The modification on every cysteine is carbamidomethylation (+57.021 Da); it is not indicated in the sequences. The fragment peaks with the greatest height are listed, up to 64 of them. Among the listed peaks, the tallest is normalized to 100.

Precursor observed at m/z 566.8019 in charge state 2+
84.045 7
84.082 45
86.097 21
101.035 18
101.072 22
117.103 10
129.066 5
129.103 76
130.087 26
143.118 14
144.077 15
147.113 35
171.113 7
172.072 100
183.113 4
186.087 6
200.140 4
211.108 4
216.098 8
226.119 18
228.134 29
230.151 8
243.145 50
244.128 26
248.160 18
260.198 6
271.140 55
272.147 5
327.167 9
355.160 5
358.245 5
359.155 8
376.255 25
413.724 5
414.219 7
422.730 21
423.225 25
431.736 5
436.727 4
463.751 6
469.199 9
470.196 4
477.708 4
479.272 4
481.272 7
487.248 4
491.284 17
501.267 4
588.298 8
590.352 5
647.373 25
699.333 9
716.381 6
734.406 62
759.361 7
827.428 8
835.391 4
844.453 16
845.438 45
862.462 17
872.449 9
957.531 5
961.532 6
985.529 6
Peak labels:
* 147.11 = y1
* 248.16 = y2
* 376.26 = y3
* 491.28 = y4
* 590.35 = y5
* 647.37 = y6
* 734.41 = y7
* 862.46 = y8
* 431.74 = y8^2
* 961.53 = y9
* 481.27 = y9^2
* 101.04 = b1
* 172.07 = b2
* 271.14 = b3
* 129.10 = y1-H2O
* 130.09 = y1-NH3
* 230.15 = y2-H2O
* 358.25 = y3-H2O
* 844.45 = y8-H2O
* 845.44 = y8-NH3
* 422.73 = y8-H2O^2
* 423.23 = y8-NH3^2
* 469.20 = b5-NH3
* 144.08 = a2
* 243.15 = a3
* 143.12 = internal-AV-CO
* 171.11 = internal-AV
* 200.14 = internal-VQ-CO
* 216.10 = internal-QS
* 228.13 = internal-VQ
* 244.13 = internal-DK
* 359.16 = internal-SGVD
* 84.05 = immonium Q-NH3
* 84.08 = immonium K-NH3
* 101.07 = immonium Q
Putative peptide: [Carbamyl]-GAVQSGVDKTK - 99%
Molecular formula: C46H81N15O18 | Precursor error: +0.7 ppm | Share of listed intensity explained: 81% | Cleavages seen: 10 of 10 | Observed mass: 1131.589 Da | Stretches of unproven order: none

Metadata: The sample was taken from Homo sapiens. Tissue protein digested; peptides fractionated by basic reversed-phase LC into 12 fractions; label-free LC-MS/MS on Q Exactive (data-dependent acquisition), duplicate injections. Digestion of the proteins employed trypsin. Fragmentation was done with HCD.